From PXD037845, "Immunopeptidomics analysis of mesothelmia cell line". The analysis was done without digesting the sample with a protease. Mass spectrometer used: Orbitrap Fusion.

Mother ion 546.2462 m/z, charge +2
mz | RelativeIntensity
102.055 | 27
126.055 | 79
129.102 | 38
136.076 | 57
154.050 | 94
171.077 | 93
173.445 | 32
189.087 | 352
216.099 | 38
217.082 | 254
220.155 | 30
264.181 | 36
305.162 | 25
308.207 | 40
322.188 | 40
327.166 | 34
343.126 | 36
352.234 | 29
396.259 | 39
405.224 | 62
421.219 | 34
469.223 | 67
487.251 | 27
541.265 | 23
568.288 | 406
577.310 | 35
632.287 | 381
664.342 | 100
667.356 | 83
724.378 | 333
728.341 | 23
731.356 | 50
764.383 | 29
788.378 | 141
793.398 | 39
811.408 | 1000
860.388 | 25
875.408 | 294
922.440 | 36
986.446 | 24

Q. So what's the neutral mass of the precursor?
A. With 1.00728 as the proton mass, (m/z − 1.00728) × 2 = 1090.478 Da.

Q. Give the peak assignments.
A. 322.188 (y2), 469.223 (y3), 632.287 (y4), 731.356 (y5), 788.378 (y6), 875.408 (y7), 217.082 (b2), 305.162 (y2-NH3), 405.224 (y3-CH4SO), 568.288 (y4-CH4SO), 667.356 (y5-CH4SO), 724.378 (y6-CH4SO), 811.408 (y7-CH4SO), 986.446 (y8-H2O), 343.126 (b4-H2O), 189.087 (a2), 102.055 (Imm-E), 136.076 (Imm-Y)

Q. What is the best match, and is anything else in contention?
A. SESGVYM(ox)RF
Est. probability: 0.99